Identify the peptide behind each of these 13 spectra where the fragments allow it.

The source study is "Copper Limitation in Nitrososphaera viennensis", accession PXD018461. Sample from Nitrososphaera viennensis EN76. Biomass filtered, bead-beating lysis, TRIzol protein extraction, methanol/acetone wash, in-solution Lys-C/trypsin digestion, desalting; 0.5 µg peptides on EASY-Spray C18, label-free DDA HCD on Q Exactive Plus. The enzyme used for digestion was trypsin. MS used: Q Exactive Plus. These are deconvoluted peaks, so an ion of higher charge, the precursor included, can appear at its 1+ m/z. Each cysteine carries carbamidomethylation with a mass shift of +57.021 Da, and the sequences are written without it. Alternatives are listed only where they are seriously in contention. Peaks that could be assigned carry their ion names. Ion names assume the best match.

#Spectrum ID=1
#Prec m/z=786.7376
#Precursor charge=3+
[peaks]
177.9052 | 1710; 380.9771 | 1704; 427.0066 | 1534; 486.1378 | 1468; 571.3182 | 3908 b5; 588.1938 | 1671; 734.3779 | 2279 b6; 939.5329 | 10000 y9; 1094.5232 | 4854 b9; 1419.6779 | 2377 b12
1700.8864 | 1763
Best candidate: RSDLVYLCSPNNPTGGQVPRK (confidence 60%) or another sequence or form (confidence 40%)

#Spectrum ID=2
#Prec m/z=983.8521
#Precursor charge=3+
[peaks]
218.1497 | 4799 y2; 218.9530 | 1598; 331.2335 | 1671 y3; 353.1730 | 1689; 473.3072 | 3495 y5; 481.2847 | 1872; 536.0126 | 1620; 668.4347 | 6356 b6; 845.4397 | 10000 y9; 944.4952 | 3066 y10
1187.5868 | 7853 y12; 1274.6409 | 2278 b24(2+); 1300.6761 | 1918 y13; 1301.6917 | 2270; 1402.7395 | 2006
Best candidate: KILEAISDNTSTKFTINEVEAGDAALAK (confidence 90%)
Cleavages seen: 9 of 27
Species: Nitrososphaera viennensis
Order not fixed by the main ion series: K1-I6, S7-T15, N17-E18, E20-D23, A27-K28

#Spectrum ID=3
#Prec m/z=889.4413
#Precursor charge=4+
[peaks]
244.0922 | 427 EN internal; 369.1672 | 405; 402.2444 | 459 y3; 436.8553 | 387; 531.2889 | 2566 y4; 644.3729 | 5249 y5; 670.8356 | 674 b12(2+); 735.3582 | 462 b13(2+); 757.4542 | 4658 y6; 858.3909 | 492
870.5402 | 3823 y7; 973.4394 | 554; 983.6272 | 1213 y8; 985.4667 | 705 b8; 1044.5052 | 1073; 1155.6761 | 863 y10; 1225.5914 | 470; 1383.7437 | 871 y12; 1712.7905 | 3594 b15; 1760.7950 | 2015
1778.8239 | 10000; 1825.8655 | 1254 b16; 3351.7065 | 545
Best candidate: VRFAHDCVGQAVENEISQMNNGDILLLENLR (confidence 90%)
Cleavages seen: 13 of 30
Species: Nitrososphaera viennensis
Order not fixed by the main ion series: V1-V8, G9-V12, N14-E15, S17-M19, G22-D23, N29-R31

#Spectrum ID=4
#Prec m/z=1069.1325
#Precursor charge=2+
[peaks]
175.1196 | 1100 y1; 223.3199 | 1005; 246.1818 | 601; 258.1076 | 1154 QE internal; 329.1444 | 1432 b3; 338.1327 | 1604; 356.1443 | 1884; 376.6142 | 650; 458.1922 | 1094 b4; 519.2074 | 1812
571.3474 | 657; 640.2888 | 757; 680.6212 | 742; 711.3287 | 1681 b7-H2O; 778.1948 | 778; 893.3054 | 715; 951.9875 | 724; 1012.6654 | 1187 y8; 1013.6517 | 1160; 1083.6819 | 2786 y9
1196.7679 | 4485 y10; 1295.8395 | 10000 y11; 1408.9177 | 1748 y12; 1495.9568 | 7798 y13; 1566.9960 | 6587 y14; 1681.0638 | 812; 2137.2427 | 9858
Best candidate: EAQELASIVIAEKIIQILR (confidence 99%)
Cleavages seen: 10 of 18
Species: Nitrososphaera viennensis
Order not fixed by the main ion series: E1-Q3, E12-L18

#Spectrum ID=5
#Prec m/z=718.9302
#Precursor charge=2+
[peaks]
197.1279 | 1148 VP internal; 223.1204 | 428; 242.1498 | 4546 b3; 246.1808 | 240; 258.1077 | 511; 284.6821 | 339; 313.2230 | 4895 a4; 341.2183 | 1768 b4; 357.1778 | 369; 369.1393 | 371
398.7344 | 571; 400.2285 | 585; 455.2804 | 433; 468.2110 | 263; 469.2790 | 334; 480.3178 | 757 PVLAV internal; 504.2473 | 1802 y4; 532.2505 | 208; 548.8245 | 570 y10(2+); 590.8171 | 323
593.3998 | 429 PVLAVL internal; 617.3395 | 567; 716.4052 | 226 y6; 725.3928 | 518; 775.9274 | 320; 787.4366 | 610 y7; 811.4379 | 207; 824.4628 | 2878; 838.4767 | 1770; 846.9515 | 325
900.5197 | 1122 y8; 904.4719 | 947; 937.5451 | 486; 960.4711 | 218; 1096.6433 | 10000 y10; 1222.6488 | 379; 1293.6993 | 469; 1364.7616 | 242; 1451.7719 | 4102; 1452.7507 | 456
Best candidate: LAGVPVLAVLPEMK (confidence 99%)
Cleavages seen: 6 of 13
Species: Nitrososphaera viennensis
Order not fixed by the main ion series: L1-G3, P5-V6, V9-L10, P11-K14

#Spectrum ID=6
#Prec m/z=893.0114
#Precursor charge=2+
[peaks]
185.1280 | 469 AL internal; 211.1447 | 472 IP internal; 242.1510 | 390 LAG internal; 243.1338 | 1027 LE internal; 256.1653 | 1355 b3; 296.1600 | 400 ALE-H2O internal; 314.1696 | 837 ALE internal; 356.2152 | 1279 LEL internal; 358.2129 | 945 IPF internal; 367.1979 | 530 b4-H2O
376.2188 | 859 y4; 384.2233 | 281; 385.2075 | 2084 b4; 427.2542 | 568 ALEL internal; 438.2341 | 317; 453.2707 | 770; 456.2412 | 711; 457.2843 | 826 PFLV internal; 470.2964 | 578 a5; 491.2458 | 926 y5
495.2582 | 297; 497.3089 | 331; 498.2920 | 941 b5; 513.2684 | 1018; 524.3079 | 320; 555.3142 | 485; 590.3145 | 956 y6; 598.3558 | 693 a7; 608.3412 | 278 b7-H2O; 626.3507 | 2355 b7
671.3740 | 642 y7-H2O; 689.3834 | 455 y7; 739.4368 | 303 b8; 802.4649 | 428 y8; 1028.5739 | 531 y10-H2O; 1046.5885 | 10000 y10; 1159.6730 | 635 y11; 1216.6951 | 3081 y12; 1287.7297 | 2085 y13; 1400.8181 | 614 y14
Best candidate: AALELAGIPFLVVDAGTK (confidence 99%)
Cleavages seen: 11 of 17
Species: Nitrososphaera viennensis
Order not fixed by the main ion series: A1-L3, P9-F10, A15-K18

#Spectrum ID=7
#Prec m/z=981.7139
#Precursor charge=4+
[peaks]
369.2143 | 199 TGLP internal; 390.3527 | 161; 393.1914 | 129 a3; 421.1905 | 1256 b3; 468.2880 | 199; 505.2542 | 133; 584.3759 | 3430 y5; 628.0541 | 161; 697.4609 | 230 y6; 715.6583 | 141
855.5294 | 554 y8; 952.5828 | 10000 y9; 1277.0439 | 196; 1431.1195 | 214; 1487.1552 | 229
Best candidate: LFCPCSCDYRGKEPNANICPTCTGLPGTLPLLNK (confidence 60%) or another sequence or form (confidence 40%)

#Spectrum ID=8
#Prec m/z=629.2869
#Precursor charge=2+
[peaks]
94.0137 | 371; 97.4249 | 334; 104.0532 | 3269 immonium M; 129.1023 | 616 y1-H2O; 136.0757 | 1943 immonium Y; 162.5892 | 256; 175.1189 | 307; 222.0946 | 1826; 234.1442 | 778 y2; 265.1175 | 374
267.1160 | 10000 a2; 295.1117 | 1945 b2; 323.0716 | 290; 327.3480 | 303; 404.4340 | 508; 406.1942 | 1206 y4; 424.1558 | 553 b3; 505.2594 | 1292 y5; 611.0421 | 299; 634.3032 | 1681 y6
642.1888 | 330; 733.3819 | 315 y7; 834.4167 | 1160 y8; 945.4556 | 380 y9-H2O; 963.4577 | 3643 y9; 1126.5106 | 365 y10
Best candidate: MYETVEVGDSK (confidence 99%)
Cleavages seen: 8 of 10
Species: Nitrososphaera viennensis
Order not fixed by the main ion series: G8-D9, S10-K11

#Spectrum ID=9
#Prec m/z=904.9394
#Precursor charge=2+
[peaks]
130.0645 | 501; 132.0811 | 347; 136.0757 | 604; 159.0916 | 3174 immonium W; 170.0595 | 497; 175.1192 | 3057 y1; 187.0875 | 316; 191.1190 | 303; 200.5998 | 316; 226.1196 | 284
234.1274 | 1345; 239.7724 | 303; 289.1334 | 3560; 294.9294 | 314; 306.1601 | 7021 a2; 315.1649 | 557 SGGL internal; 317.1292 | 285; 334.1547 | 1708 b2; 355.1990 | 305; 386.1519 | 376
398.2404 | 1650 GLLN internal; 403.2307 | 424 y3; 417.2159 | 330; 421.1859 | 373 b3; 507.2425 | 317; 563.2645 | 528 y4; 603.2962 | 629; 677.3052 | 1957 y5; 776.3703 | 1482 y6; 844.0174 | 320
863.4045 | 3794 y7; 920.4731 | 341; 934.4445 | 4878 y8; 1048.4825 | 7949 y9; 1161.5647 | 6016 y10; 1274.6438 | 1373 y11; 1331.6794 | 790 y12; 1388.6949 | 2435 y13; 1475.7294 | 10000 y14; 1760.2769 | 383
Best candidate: WFSGGLLNASVNCLDR (confidence 99%)
Cleavages seen: 13 of 15
Species: Nitrososphaera viennensis
Order not fixed by the main ion series: W1-F2, L14-D15

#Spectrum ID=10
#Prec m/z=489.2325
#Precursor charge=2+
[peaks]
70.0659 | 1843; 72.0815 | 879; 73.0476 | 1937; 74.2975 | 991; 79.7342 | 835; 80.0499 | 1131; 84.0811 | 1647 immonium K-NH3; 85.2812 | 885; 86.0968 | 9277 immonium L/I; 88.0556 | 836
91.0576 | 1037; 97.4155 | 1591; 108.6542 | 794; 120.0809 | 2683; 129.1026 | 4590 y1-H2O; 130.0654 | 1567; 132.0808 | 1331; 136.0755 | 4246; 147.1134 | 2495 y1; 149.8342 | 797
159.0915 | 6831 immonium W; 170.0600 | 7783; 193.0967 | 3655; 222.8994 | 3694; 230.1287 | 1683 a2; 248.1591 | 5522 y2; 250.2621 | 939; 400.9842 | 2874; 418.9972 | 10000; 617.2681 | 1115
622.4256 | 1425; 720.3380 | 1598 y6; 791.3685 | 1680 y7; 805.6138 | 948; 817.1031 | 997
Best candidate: WADLEDTK (confidence 99%)
Cleavages seen: 4 of 7
Species: Nitrososphaera viennensis
Order not fixed by the main ion series: D3-D6

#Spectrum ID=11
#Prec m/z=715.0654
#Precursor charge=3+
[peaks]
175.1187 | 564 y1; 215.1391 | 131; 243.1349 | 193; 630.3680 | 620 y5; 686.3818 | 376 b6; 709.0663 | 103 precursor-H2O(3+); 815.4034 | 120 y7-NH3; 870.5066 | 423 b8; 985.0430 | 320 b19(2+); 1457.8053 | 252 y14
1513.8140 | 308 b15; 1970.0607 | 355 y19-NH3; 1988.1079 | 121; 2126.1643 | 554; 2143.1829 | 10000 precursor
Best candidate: RLTISDLAIASGLSDALRDR (confidence 60%) or another sequence or form (confidence 40%)

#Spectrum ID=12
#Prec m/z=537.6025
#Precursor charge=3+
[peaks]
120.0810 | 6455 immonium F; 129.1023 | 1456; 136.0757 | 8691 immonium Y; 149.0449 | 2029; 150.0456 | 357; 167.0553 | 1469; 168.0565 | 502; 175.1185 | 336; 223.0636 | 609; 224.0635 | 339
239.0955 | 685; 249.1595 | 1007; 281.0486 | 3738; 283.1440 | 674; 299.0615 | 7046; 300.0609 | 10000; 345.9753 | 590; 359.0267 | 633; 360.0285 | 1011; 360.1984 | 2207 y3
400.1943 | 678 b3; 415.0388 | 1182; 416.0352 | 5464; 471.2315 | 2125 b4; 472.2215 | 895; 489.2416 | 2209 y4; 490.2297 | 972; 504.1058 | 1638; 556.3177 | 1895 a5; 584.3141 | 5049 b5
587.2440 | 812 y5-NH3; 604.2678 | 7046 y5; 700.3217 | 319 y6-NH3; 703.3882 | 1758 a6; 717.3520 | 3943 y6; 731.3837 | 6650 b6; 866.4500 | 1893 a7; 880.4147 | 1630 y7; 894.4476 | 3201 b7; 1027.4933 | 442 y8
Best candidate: RNEAIFYIDEARN (confidence 99%)
Cleavages seen: 8 of 12
Species: Nitrososphaera viennensis
Order not fixed by the main ion series: R1-E3, A11-N13

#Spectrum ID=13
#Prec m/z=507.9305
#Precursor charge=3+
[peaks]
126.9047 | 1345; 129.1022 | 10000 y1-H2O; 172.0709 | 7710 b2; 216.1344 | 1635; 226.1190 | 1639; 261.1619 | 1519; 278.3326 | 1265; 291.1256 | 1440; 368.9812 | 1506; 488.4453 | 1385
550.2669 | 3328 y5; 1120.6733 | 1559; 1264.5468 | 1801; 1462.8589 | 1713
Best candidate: GNIISKEMVGTMNK (confidence 60%) or another sequence or form (confidence 40%)